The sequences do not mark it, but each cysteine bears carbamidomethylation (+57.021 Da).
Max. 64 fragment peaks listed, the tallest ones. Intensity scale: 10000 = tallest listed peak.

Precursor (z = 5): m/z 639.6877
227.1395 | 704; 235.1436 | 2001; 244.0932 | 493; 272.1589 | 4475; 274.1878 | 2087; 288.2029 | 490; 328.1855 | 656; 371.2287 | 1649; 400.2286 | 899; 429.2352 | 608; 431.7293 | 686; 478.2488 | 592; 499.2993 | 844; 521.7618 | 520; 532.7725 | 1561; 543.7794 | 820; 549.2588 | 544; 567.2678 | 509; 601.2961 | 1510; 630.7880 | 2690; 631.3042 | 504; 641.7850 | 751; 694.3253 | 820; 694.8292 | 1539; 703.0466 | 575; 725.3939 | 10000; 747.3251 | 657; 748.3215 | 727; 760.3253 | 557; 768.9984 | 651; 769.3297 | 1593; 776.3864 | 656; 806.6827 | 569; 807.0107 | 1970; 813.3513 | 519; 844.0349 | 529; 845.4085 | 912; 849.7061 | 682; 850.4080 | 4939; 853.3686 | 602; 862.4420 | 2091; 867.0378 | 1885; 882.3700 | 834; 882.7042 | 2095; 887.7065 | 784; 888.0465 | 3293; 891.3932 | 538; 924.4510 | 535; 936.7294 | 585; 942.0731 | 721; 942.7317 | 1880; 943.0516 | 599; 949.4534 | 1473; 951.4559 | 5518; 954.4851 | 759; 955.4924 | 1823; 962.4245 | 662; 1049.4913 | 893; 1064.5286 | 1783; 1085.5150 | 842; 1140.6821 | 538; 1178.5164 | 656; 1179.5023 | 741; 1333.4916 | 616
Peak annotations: 272.16 is b3; 371.23 is b4; 400.23 is y3; 431.73 is y7 2+; 499.30 is y4; 543.78 is y9 2+; 601.30 is y10 2+; 631.30 is b6-H2O; 694.33 is y11 2+; 725.39 is y6; 806.68 is y19 3+; 862.44 is y7; 887.71 is y21 3+; 942.07 is y22 3+
Assignment: TGLVYDQNMM[Oxidation]NHCNLWDSHHPEVPQR [possible]; else TGLVYDQNM[Oxidation]MNHCNLWDSHHPEVPQR [possible]
Positional isomers that this scan does not fully resolve.
Source protein: Protein deacetylase HDAC6 (HDAC6, Q9UBN7)
Location: 481-506

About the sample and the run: The analysed material came from Homo sapiens. Sample conditions: material: peripheral blood mononuclear cell nuclear extract; treatment: none (nuclear proteome); extract: nuclear extract, FASP digest; method: label-free, SAX fractionation; fraction: SAX pH 5. Digestion: trypsin. MS2 fragmentation method: HCD.